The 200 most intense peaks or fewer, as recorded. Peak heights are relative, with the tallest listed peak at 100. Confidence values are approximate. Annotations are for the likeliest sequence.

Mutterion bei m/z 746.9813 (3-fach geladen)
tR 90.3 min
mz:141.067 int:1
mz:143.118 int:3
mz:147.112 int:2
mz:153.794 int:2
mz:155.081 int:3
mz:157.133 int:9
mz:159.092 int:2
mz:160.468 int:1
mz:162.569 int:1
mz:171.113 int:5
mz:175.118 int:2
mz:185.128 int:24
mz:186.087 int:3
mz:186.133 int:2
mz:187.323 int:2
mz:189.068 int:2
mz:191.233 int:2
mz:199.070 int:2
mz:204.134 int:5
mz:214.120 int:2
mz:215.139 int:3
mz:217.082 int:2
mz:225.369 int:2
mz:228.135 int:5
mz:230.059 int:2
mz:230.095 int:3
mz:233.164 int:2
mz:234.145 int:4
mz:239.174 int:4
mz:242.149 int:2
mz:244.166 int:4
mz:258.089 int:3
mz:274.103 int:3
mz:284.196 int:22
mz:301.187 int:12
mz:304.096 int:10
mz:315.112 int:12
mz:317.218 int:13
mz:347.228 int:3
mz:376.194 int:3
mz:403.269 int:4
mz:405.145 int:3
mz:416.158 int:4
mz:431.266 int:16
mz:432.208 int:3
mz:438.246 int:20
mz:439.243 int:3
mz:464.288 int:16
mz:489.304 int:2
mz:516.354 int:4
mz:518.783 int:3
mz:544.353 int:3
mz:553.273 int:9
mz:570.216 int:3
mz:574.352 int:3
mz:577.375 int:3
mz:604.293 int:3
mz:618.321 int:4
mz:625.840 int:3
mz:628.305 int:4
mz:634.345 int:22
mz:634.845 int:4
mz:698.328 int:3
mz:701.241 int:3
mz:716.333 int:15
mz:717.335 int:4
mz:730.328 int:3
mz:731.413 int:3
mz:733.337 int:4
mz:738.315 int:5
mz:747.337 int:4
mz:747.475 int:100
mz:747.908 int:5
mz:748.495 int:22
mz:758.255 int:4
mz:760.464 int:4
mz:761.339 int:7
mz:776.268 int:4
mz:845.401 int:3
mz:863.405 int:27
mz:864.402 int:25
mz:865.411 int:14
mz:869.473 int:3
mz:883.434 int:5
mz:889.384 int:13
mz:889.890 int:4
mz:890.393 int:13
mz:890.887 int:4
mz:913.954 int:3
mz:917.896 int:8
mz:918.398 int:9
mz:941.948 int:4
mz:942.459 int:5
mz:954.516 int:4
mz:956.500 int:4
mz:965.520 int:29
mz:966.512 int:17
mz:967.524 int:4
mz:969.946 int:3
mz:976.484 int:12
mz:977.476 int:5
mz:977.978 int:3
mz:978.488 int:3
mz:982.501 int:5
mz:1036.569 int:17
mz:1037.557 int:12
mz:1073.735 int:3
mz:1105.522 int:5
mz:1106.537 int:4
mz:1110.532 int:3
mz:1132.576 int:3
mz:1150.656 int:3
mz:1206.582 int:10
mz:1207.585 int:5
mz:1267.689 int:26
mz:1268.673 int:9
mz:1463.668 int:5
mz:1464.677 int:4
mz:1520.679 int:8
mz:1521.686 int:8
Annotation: y1 (147.112); y2 (244.166); y3 (301.187); y4 (438.246); y5 (553.273); y6 (716.333); y7 (863.405); y7^2 (432.208); y8 (976.484); y9 (1105.522); y10 (1206.582); y12 (1463.668); y13 (1520.679); y15^2 (889.384); y16^2 (917.896); b2 (189.068); b3 (304.096); b4 (405.145); b8 (776.268); y6-H2O (698.328); y7-H2O (845.401); b7-H2O (701.241); b8-H2O (758.255); int(GDT) (274.103); int(GPC(cam)) (315.112); int(YDH) (416.158); y6 13C (717.335); y7 13C (864.402); y7 13C2 (865.411); y15^2 13C (889.890); y16^2 13C (918.398); y10 13C (1207.585); y12 13C (1464.677); y13 13C (1521.686)
What it could be:
1. MGDTGPC(cam)GPC(cam)TEIFYDHGPK (confidence 99%)
Calculated mass: 2237.9180 Da
Mass error: +1.8 ppm
Share of listed intensity explained: 32%
Bond coverage: 16 of 19
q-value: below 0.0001

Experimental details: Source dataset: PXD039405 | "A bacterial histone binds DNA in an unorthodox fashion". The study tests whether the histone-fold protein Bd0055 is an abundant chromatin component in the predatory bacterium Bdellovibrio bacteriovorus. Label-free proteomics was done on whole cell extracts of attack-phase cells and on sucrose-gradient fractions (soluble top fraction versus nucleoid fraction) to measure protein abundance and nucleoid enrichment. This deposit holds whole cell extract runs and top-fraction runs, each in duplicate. Conditions of this sample: organism: Bdellovibrio bacteriovorus; material: cells; extract: whole cell extract; method: Q Exactive, HCD, 120 min gradient. The digestion used trypsin. Spectra were acquired by HCD fragmentation.